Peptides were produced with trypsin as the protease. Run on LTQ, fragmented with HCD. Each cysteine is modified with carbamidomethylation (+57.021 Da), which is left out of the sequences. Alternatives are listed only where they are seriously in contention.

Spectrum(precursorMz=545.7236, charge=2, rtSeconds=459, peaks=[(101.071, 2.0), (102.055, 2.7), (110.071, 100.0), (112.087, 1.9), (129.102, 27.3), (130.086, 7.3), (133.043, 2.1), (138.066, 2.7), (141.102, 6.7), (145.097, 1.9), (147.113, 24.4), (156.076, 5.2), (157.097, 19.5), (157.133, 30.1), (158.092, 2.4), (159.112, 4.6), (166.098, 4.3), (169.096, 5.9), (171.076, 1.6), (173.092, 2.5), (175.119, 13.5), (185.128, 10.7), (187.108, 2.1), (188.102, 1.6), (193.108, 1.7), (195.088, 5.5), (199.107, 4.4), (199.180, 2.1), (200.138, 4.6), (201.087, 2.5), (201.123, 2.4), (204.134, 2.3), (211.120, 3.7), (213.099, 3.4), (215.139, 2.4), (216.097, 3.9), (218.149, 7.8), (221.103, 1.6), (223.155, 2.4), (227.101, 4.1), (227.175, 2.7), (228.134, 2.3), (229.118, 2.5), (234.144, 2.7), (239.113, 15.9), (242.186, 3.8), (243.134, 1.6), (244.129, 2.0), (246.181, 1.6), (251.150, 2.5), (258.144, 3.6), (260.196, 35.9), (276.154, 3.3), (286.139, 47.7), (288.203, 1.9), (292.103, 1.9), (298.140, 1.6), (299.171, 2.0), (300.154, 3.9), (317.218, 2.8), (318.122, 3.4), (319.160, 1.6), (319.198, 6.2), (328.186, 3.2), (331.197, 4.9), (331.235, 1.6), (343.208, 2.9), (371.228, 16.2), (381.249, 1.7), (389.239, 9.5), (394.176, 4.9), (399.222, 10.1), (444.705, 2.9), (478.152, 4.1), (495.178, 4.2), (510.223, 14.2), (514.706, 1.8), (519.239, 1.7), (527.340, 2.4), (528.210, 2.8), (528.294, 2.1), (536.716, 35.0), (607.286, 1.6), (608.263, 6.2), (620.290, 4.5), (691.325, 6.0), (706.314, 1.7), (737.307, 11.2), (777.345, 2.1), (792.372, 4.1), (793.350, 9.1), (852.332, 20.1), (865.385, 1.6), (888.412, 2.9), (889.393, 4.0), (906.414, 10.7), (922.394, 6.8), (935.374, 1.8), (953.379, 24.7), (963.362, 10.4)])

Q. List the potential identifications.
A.
  HTDELCCR [0.99]

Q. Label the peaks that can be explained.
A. E immonium 102.055; H immonium 110.071; R-NH3 immonium 112.087; C(cam) immonium 133.043; y1-NH3+ 158.092; y1+ 175.119; a2+ 211.120; b2-H2O+ 221.103; b2+ 239.113; y2-NH3+ 318.122; y3-NH3+ 478.152; y3+ 495.178; p-H2O++ 536.716; y4+ 608.263; y5+ 737.307; y6+ 852.332; y7-H2O+ 935.374; y7+ 953.379